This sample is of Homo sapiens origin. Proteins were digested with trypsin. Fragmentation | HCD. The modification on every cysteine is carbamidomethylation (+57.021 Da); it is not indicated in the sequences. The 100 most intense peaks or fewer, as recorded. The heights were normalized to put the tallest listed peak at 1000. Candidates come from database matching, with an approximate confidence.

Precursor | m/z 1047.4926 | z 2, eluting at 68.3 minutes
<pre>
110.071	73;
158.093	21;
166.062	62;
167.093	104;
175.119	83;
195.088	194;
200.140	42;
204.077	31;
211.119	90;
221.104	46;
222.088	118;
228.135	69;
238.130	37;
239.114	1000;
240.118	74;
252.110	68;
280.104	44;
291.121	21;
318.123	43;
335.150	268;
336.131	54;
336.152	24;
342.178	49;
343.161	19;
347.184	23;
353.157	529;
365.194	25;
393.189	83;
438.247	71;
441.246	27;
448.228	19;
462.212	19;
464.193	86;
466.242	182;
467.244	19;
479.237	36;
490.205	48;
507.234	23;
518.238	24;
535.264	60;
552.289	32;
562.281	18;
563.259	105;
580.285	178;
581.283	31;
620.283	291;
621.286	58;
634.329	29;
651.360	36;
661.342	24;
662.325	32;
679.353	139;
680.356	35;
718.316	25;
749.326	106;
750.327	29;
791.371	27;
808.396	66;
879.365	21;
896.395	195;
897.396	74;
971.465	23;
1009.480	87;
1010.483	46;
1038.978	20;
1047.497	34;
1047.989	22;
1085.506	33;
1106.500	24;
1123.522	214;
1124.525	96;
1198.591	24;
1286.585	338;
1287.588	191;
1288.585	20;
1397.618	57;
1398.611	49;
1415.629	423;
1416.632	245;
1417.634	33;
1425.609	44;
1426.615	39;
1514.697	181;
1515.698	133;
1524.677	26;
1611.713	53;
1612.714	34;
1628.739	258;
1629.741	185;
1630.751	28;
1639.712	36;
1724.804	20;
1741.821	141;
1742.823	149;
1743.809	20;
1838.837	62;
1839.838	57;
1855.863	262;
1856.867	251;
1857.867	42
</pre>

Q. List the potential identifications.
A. THNLNVEYNIFEGVECR (0.99)

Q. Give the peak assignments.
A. 110.071 -> imm(H), 158.093 -> y1-NH3, 175.119 -> y1, 200.140 -> NL-CO internal, 211.119 -> a2, 221.104 -> b2-H2O, 228.135 -> NL internal, 239.114 -> b2, 240.118 -> b2 iso1, 252.110 -> HN internal, 318.123 -> y2-NH3, 335.150 -> y2, 336.131 -> b3-NH3, 336.152 -> y2 iso1, 342.178 -> NLN internal, 343.161 -> NVE internal, 353.157 -> b3, 365.194 -> HNL internal, 438.247 -> a4, 441.246 -> NLNV internal, 448.228 -> b4-H2O, 464.193 -> y3, 466.242 -> b4, 467.244 -> b4 iso1, 479.237 -> HNLN internal, 552.289 -> a5, 563.259 -> y4, 580.285 -> b5, 581.283 -> b5 iso1, 620.283 -> y5, 621.286 -> y5 iso1, 651.360 -> a6, 661.342 -> b6-H2O, 662.325 -> b6-NH3, 679.353 -> b6, 680.356 -> b6 iso1, 749.326 -> y6, 750.327 -> y6 iso1, 791.371 -> b7-NH3, 808.396 -> b7, 879.365 -> y7-NH3, 896.395 -> y7, 897.396 -> y7 iso1, 971.465 -> b8, 1009.480 -> y8, 1010.483 -> y8 iso1, 1038.978 -> precursor-NH3++, 1047.497 -> precursor++, 1085.506 -> b9, 1106.500 -> y9-NH3, 1123.522 -> y9, 1124.525 -> y9 iso1, 1198.591 -> b10, 1286.585 -> y10, 1287.588 -> y10 iso1, 1288.585 -> y10 iso2, 1397.618 -> y11-H2O, 1398.611 -> y11-H2O iso1, 1415.629 -> y11, 1416.632 -> y11 iso1, 1417.634 -> y11 iso2, 1514.697 -> y12, 1515.698 -> y12 iso1, 1611.713 -> y13-NH3, 1612.714 -> y13-NH3 iso1, 1628.739 -> y13, 1629.741 -> y13 iso1, 1630.751 -> y13 iso2, 1724.804 -> y14-NH3, 1741.821 -> y14, 1742.823 -> y14 iso1, 1838.837 -> y15-NH3, 1839.838 -> y15-NH3 iso1, 1855.863 -> y15, 1856.867 -> y15 iso1, 1857.867 -> y15 iso2

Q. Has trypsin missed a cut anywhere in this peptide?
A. None were missed.

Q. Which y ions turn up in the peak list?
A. y1, y2, y3, y4, y5, y6, y7, y8, y9, y10, y11, y12, y13, y14 and y15.

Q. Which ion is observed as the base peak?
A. That peak, m/z 239.114, is b2: the first 2 residues (TH), charge 1+.